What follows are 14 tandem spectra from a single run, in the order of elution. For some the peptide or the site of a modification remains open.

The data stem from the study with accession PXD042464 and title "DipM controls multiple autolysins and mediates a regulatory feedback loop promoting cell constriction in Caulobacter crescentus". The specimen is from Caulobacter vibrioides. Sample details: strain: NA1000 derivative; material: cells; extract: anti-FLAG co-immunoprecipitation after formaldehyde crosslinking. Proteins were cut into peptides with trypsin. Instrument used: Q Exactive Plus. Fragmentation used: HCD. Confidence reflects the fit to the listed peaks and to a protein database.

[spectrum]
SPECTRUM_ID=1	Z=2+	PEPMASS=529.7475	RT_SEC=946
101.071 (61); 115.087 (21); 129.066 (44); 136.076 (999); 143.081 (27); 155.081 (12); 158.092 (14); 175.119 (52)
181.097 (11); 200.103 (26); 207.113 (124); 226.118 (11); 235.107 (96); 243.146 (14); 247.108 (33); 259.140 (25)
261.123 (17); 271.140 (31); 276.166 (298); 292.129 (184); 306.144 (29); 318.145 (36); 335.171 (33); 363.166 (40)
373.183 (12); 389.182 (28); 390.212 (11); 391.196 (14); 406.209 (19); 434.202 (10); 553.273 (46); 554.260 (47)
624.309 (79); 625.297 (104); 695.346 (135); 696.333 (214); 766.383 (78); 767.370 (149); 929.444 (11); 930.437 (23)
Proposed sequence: GAYAAAYN(+0.98)TR
Probability correct: 98%
Annotation: 136.076 is immonium Y, 276.166 is y2, 696.333 is y6, 292.129 is b3, 767.370 is y7, 207.113 is int. AY-CO, 625.297 is y5, 235.107 is int. AY, 101.071 is a2, 175.119 is y1, 554.260 is y4, 129.066 is b2, 363.166 is b4, 335.171 is a4, 306.144 is int. AYA, 143.081 is int. AA, 259.140 is y2-NH3, 930.437 is y8, 115.087 is int. AA-CO, 406.209 is a5, 391.196 is y3, 158.092 is y1-NH3, 373.183 is y3-H2O, 434.202 is b5

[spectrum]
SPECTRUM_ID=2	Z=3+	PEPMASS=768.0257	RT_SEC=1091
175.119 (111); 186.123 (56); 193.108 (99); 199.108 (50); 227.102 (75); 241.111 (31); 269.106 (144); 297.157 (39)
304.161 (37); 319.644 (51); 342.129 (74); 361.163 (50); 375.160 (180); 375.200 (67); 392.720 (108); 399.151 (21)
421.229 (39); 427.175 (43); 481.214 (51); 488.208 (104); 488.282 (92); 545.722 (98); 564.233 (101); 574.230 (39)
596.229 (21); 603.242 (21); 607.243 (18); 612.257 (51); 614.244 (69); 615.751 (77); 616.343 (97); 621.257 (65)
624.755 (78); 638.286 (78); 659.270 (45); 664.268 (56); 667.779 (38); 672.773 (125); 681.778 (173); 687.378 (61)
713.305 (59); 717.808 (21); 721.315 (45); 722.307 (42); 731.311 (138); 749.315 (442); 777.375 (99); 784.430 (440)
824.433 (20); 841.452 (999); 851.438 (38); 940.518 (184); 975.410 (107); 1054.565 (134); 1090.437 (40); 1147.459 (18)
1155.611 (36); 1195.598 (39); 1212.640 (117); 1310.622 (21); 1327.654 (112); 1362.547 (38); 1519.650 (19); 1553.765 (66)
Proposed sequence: HMTGHGQPEN(+0.98)GTNVGPAQIAER
Probability correct: 99%
Annotation: 841.452 is y8, 749.315 is b7, 784.430 is y7, 940.518 is y9, 375.160 is b7^2, 681.778 is b13^2, 269.106 is b2, 731.311 is b14^2, 1054.565 is y10, 672.773 is b13-H2O^2, 1212.640 is y12, 1327.654 is y13, 175.119 is y1, 392.720 is y7^2, 975.410 is b9, 488.208 is b9^2, 564.233 is b5, 777.375 is y15^2, 545.722 is b10^2, 616.343 is y5, 488.282 is y4, 624.755 is b12^2, 615.751 is b12-H2O^2, 227.102 is int. PE, 342.129 is int. PEN(+0.98), 614.244 is int. PEN(+0.98)GTN, 375.200 is y3, 1553.765 is y15, 621.257 is b6, 687.378 is y6, 199.108 is int. PE-CO, 721.315 is a7, 427.175 is b4, 722.307 is b14-H2O^2, 1090.437 is b10, 1195.598 is y12-NH3, 421.229 is y8^2, 574.230 is b11^2, 297.157 is int. PAQ, 1362.547 is b13, 304.161 is y2, 1155.611 is y11, 241.111 is a2, 603.242 is b6-H2O, 1310.622 is y13-NH3, 399.151 is int. PEN(+0.98)G, 824.433 is y8-NH3, 1147.459 is b11

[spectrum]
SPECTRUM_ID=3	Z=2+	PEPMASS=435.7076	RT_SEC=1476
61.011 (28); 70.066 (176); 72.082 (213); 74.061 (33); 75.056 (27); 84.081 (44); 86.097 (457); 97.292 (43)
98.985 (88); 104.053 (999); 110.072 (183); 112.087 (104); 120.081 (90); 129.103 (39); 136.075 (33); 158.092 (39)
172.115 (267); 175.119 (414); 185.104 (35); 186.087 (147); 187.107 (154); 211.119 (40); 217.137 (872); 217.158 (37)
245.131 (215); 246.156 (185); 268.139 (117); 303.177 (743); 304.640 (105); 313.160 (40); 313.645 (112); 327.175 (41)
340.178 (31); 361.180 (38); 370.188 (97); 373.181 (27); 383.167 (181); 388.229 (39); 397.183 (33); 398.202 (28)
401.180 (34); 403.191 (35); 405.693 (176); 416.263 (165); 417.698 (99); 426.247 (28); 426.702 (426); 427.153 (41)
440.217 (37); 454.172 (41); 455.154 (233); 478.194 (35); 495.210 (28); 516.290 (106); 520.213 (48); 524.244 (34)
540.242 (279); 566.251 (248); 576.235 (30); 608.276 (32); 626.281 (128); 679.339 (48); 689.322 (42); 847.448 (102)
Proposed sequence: MLADIGAR with an aluminium ion in place of three protons (+23.958 Da) (unlocalised)
Probability correct: 90%
Annotation: 104.053 is immonium M, 217.137 is a2, 303.177 is y3, 86.097 is immonium L/I, 426.702 is parent-H2O^2, 175.119 is y1, 455.154 is b4, 245.131 is b2, 246.156 is y2, 416.263 is y4, 626.281 is y6, 313.645 is y6^2, 304.640 is y6-H2O^2, 112.087 is immonium R-NH3, 370.188 is y7^2, 158.092 is y1-NH3, 361.180 is y7-H2O^2, 608.276 is y6-H2O

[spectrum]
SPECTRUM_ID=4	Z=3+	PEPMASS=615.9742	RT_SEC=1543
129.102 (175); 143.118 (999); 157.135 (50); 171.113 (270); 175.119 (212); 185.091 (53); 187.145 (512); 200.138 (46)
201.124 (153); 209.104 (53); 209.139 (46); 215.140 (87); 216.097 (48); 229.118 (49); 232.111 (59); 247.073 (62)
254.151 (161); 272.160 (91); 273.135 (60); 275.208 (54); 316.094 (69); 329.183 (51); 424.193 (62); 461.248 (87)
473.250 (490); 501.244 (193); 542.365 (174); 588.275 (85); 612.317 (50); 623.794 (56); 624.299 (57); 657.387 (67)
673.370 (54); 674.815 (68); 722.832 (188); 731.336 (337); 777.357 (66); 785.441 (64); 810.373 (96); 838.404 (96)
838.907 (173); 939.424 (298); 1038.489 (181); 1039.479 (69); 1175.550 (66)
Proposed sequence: GITINTAHVEYE(+57.02)TANR
Probability correct: 70%
Other contenders: anything else (confidence 30%)
Annotation: 143.118 is a2, 187.145 is int. IT-CO, 731.336 is y12^2, 939.424 is y7, 171.113 is b2, 175.119 is y1, 722.832 is y12-NH3^2, 1038.489 is y8, 838.907 is y14^2+i, 254.151 is b3-H2O, 201.124 is int. VE-CO, 838.404 is y14^2, 810.373 is y6, 272.160 is b3, 461.248 is y4, 215.140 is int. IT, 588.275 is y9^2, 1175.550 is y9, 424.193 is int. NTAH, 624.299 is y10^2+i, 623.794 is y10^2, 209.104 is int. AH, 329.183 is int. TIN, 229.118 is int. VE, 216.097 is int. NT

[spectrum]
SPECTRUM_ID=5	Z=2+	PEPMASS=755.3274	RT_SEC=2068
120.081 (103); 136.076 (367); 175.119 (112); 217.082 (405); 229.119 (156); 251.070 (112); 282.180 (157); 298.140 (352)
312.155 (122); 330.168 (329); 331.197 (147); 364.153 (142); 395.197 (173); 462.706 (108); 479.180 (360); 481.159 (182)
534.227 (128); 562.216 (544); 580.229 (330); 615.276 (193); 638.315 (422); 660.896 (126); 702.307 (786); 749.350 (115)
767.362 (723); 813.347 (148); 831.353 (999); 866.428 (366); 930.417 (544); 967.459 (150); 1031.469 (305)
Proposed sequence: VC(+47.98)IDTVESGYM(+15.99)TK
Probability correct: 85%
Other contenders: anything else (confidence 15%)
Annotation: 831.353 is y7, 702.307 is y6, 930.417 is y8, 562.216 is b5-H2O, 638.315 is y6-CH4SO, 217.082 is int. DT, 136.076 is immonium Y, 866.428 is y8-CH4SO, 479.180 is b4, 580.229 is b5, 330.168 is int. IDT, 1031.469 is y9, 615.276 is y5, 481.159 is int. C(+47.98)IDT, 395.197 is y3, 229.119 is int. ID, 813.347 is y7-H2O, 331.197 is y3-CH4SO, 364.153 is b3, 312.155 is int. IDT-H2O, 251.070 is b2

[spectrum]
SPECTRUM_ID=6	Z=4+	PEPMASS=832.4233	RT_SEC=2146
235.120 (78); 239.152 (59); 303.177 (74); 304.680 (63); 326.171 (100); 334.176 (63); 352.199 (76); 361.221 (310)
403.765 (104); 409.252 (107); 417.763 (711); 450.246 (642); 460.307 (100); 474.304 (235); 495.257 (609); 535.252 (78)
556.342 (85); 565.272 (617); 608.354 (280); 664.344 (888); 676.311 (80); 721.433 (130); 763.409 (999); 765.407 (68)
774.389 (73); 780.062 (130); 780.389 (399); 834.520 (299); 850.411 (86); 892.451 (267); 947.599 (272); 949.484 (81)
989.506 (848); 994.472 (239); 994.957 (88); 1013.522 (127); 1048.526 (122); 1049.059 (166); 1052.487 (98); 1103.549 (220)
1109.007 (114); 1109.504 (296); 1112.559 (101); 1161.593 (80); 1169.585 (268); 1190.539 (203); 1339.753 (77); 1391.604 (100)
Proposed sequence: KQLTHLLIYNN(+0.98)GEHPHQAQNPEVVDFAGR
Probability correct: 90%
Other contenders: KQLTHLLIYN(+0.98)NGEHPHQAQNPEVVDFAGR (confidence 10%)
Annotation, assuming the first: 763.409 is y7, 664.344 is y6, 989.506 is y9, 417.763 is b7^2, 450.246 is y4, 565.272 is y5, 495.257 is y9^2, 361.221 is b6^2, 834.520 is b7, 1109.504 is y20^2+i, 608.354 is b5, 947.599 is b8, 1169.585 is b20^2, 892.451 is y8, 994.472 is y18^2, 474.304 is b8^2, 1103.549 is y10, 1190.539 is y21^2, 721.433 is b6, 780.062 is b20^3, 1048.526 is b18^2, 1109.007 is y20^2, 409.252 is b7-NH3^2, 1112.559 is b19^2, 326.171 is int. PEV, 676.311 is int. PHQAQN, 235.120 is int. HP, 352.199 is int. LTH, 303.177 is y3, 304.680 is b5^2, 239.152 is b2-H2O

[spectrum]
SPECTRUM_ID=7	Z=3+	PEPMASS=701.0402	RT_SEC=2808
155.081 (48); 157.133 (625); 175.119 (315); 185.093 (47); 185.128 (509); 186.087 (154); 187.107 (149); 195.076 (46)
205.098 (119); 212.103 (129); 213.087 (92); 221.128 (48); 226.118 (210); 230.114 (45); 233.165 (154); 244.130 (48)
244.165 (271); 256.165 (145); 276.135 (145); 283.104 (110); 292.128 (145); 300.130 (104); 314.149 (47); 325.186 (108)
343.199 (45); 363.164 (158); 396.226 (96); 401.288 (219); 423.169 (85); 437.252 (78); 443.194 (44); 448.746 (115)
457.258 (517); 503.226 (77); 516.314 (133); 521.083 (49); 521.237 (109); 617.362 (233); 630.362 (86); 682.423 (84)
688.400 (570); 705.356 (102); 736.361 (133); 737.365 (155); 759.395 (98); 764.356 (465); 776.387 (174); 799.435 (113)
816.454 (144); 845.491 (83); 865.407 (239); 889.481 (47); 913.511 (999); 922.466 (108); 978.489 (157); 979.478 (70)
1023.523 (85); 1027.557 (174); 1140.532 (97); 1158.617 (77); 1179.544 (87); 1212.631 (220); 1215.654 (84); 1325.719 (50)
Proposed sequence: ALASAYQAIGQNPQATDLIR
Probability correct: 99%
Annotation: 913.511 is y8, 157.133 is a2, 688.400 is y6, 457.258 is y8^2, 185.128 is b2, 175.119 is y1, 617.362 is y5, 1212.631 is y11, 401.288 is y3, 226.118 is int. PQ, 776.387 is b8, 1027.557 is y9, 363.164 is int. AYQ, 186.087 is int. GQ, 256.165 is b3, 292.128 is int. YQ, 816.454 is y7, 516.314 is y4, 212.103 is int. NP, 448.746 is y8-NH3^2, 799.435 is y7-NH3, 325.186 is b4-H2O, 300.130 is int. GQN, 705.356 is b7, 396.226 is b5-H2O, 1325.719 is y12, 889.481 is b9, 343.199 is b4, 230.114 is int. ASA

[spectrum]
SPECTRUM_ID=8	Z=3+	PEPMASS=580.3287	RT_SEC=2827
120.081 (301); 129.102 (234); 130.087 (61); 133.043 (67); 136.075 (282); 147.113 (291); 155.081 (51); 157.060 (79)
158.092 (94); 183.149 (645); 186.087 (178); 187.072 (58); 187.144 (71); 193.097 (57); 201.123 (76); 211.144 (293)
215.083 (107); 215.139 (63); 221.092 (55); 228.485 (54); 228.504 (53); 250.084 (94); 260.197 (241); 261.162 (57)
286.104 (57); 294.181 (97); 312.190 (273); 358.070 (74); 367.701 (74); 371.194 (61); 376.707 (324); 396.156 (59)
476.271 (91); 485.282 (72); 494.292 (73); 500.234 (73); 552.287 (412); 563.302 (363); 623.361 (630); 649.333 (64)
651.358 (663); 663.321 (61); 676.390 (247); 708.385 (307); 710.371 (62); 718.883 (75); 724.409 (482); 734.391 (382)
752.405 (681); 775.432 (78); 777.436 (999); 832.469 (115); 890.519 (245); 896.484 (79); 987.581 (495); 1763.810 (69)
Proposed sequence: ARLN(-17.03)GGVTPLTLSSELK
Probability correct: 65%
Other contenders: anything else (confidence 35%)
Annotation: 777.436 is y7, 752.405 is b8, 651.358 is b7, 183.149 is int. PL-CO, 623.361 is a7, 987.581 is y9, 724.409 is a8, 552.287 is b6, 734.391 is b8-H2O, 563.302 is y5, 376.707 is b8^2, 211.144 is int. PL, 147.113 is y1, 312.190 is int. TPL, 676.390 is y6, 890.519 is y8, 260.197 is y2, 129.102 is y1-H2O, 294.181 is int. TPL-H2O, 476.271 is y4, 201.123 is int. VT, 367.701 is b8-H2O^2, 494.292 is y9^2, 485.282 is y9-H2O^2, 187.144 is int. LT-CO, 215.139 is int. LT, 130.087 is y1-NH3

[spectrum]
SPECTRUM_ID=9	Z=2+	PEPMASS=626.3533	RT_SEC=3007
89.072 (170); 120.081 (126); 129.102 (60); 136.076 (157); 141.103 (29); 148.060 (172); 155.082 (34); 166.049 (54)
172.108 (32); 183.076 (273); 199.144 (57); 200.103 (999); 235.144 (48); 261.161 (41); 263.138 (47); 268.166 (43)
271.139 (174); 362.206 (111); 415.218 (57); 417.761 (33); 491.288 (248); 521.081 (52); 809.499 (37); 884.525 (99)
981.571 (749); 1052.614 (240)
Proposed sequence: AQAPSLRIPGLE
Probability correct: 80%
Other contenders: anything else (confidence 20%)
Annotation: 200.103 is b2, 981.571 is y9, 183.076 is b2-NH3, 491.288 is y9^2, 1052.614 is y10, 271.139 is b3, 148.060 is y1, 884.525 is y8, 415.218 is y4, 268.166 is int. IPG, 155.082 is int. PG, 172.108 is a2

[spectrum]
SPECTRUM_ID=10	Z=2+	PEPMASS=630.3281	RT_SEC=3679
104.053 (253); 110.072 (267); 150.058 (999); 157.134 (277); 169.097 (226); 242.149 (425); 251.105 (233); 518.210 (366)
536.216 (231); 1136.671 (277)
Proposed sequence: LAGLGAQLPMGTM
Probability correct: 85%
Other contenders: anything else (confidence 15%)
Annotation: 150.058 is y1, 242.149 is b3, 518.210 is y5-H2O, 157.134 is a2, 104.053 is immonium M, 251.105 is y2, 536.216 is y5

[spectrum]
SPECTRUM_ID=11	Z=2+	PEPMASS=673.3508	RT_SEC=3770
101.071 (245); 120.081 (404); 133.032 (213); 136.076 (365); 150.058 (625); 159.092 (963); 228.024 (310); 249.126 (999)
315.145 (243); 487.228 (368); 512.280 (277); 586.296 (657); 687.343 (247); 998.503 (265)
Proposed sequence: TAWQVLGNQVVM
Probability correct: 90%
Annotation: 249.126 is y2, 159.092 is immonium W, 586.296 is b5, 150.058 is y1, 487.228 is b4, 998.503 is b9, 101.071 is immonium Q, 315.145 is int. WQ

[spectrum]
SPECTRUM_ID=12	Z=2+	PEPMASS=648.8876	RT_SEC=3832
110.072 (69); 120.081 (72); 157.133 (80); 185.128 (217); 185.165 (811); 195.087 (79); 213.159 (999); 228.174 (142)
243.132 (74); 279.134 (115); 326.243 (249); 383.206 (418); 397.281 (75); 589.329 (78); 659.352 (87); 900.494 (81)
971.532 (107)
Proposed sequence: VLIALQYIHGIG
Probability correct: 90%
Annotation: 213.159 is b2, 185.165 is a2, 383.206 is y4, 326.243 is b3, 185.128 is int. IA, 971.532 is y9, 659.352 is y6, 900.494 is y8, 157.133 is int. IA-CO, 195.087 is int. HG, 397.281 is b4, 110.072 is immonium H

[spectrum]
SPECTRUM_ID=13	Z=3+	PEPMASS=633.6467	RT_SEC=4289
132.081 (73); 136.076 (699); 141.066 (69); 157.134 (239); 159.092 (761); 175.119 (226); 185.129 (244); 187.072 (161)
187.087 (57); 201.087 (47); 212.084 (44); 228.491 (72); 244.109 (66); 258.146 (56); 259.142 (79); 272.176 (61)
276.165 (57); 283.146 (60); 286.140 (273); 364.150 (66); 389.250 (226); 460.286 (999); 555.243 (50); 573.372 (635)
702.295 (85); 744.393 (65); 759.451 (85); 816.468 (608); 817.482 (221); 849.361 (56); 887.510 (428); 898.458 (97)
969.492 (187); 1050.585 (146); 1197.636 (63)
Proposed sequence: ADVAESEFYAGWIALTR
Probability correct: 99%
Annotation: 460.286 is y4, 159.092 is immonium W, 136.076 is immonium Y, 573.372 is y5, 816.468 is y7, 887.510 is y8, 286.140 is b3, 185.129 is int. IA, 157.134 is int. IA-CO, 389.250 is y3, 175.119 is y1, 187.072 is b2, 702.295 is b7, 759.451 is y6, 259.142 is y2-NH3, 244.109 is int. GW, 364.150 is int. SEF, 1197.636 is y10, 276.165 is y2, 849.361 is b8, 258.146 is a3, 555.243 is b6-H2O, 201.087 is int. AE

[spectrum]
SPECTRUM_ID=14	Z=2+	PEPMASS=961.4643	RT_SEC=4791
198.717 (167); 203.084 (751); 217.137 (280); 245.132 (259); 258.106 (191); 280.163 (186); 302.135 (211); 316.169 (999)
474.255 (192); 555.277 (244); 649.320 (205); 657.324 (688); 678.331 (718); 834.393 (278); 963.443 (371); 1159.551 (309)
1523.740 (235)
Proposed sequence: MIAWFGGAEPVTAEGAMAL
Probability correct: 90%
Annotation: 316.169 is b3, 203.084 is int. AM, 963.443 is b9, 1159.551 is b11, 217.137 is a2, 834.393 is b8, 245.132 is b2, 555.277 is int. PVTAEG, 302.135 is int. TAE, 649.320 is b5, 258.106 is int. GAE